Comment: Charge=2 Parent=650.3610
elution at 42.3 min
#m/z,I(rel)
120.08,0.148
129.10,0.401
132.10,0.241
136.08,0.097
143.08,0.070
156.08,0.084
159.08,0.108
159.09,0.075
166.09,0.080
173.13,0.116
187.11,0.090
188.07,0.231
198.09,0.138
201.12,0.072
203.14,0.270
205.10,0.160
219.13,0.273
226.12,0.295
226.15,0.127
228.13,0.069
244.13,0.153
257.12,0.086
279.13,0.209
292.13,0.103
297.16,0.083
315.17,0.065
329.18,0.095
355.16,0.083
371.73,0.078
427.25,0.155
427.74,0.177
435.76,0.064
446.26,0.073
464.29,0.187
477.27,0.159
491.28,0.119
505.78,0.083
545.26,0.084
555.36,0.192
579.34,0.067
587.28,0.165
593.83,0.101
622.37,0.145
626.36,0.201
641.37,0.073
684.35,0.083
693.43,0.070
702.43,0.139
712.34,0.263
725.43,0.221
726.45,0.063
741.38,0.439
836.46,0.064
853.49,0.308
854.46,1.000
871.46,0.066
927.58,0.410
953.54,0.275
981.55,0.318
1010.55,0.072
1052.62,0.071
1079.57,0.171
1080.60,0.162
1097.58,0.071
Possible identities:
#1 KGEETPVIVGSAL: 0.99
Molecular formula: C57H98N14O20 | Theoretical neutral mass: 1298.7082 Da | Precursor error: -0.6 ppm | Intensity explained: 37% | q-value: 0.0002 | Taxon: Homo sapiens
Ion assignments: 854.46 b8, 741.38 b7, 226.12 VGS-H2O internal, 953.54 b9, 203.14 y2, 132.10 y1, 427.74 b8^2, 1079.57 b11-H2O, 477.27 b9^2, 244.13 VGS internal, 329.18 y4-H2O, 545.26 b5, 297.16 b3-H2O, 505.78 b10^2, 446.26 y5, 1010.55 b10, 1097.58 b11, 315.17 b3, 836.46 b8-H2O

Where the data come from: Sample from Homo sapiens. Experimental condition: strain: HEK 293T; extract: chymotrypsin digest. Proteolytic enzyme: chymotrypsin. Spectra were acquired by HCD fragmentation; the instrument was Q Exactive.